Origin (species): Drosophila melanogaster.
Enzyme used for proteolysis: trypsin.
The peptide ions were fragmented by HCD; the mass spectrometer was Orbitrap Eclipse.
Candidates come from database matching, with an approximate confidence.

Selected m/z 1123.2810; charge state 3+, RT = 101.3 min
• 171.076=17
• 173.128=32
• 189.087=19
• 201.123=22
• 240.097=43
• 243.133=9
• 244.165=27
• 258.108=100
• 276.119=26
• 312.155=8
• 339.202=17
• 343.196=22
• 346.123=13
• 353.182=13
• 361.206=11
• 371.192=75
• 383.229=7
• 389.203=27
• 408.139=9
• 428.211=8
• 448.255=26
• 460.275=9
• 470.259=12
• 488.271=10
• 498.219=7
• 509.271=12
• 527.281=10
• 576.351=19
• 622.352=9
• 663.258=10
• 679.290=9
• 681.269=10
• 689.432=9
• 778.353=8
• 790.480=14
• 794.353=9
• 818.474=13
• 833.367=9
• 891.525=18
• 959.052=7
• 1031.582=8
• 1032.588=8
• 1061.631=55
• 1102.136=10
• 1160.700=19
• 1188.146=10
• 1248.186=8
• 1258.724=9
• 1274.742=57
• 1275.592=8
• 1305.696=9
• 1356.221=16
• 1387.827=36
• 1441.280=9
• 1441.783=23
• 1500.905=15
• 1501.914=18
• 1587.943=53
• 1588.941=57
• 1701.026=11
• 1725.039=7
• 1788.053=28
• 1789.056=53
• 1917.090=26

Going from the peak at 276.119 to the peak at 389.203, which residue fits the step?
Gap: 113.084 | Match: leucine or isoleucine (L/I) | Residue mass: 113.084

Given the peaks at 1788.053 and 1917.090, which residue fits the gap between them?
It works out to 129.037, which fits glutamate (E) (residue mass 129.043).

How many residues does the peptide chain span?
It has 32 residues.

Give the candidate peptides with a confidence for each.
STSIVGLTDEYTALESLSLINVGLTTLKGFPK
Confidence in the match: confident
Close rivals: none close

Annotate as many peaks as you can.
y(2) (244.165); y(4) (448.255); y(5) (576.351); y(6) (689.432); y(7) (790.480); y(8) (891.525); y(10) (1061.631); y(11) (1160.700); y(12) (1274.742); y(13) (1387.827); y(14) (1500.905); y(15) (1587.943); y(16) (1701.026); y(17) (1788.053); y(18) (1917.090); y(18)^2 (959.052); b(2) (189.087); b(3) (276.119); b(4) (389.203); b(5) (488.271); b(2)-H2O (171.076); b(3)-H2O (258.108); b(4)-H2O (371.192); b(5)-H2O (470.259); b(6)-H2O (527.281); a(4) (361.206); a(5) (460.275); int SI-CO (173.128); int SI (201.123); int LE (243.133); int TDE (346.123); int DEY (408.139); y(14) 13C (1501.914); y(15) 13C (1588.941); y(17) 13C (1789.056)

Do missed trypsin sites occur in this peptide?
The count is 1, after K28.

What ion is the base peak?
Identity of m/z 258.108: b(3)-H2O - the first 3 residues (STS), charge 1+ after loss of water.

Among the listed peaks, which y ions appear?
y2, y4, y5, y6, y7, y8, y10, y11, y12, y13, y14, y15, y16, y17 and y18.

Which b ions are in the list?
b2, b3, b4 and b5.